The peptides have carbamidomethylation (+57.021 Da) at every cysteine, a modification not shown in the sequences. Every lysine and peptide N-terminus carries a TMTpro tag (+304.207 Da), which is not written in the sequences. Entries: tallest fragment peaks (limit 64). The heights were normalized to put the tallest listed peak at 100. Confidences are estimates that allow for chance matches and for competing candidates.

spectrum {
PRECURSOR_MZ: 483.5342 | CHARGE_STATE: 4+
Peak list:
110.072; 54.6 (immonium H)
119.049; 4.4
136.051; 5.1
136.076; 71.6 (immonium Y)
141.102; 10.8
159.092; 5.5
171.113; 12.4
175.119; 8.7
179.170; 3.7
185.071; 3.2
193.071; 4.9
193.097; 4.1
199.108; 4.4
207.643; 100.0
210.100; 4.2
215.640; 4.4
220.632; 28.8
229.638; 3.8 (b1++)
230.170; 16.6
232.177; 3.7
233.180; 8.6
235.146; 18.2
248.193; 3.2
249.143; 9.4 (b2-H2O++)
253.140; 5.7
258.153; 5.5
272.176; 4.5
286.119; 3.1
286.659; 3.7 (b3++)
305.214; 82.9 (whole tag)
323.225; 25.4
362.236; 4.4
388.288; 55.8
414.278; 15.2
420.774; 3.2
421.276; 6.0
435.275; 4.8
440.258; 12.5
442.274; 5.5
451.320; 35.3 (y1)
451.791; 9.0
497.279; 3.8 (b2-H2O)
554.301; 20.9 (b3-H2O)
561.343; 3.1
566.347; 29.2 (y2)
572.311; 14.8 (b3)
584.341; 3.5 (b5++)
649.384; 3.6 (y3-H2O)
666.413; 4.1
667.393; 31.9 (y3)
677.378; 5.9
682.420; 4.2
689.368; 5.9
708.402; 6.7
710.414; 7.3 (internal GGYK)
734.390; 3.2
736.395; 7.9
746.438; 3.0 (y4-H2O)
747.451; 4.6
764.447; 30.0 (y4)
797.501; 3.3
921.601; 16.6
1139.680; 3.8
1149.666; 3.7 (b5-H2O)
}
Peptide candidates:
1. H[+15.9949]GGYKPTDK - moderate
Observed mass: 1930.108 Da

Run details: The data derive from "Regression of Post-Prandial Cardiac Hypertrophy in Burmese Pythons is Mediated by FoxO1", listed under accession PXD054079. Species sampled: Python bivittatus. Sample conditions: material: heart ventricle tissue; mixed: pooled feeding timepoints (TMT multiplex). Digestion: trypsin. Mass spectrometer used: Q Exactive HF-X. Peaks come from MaxQuant's processed lists, in which most multiply charged fragments are given as 1+.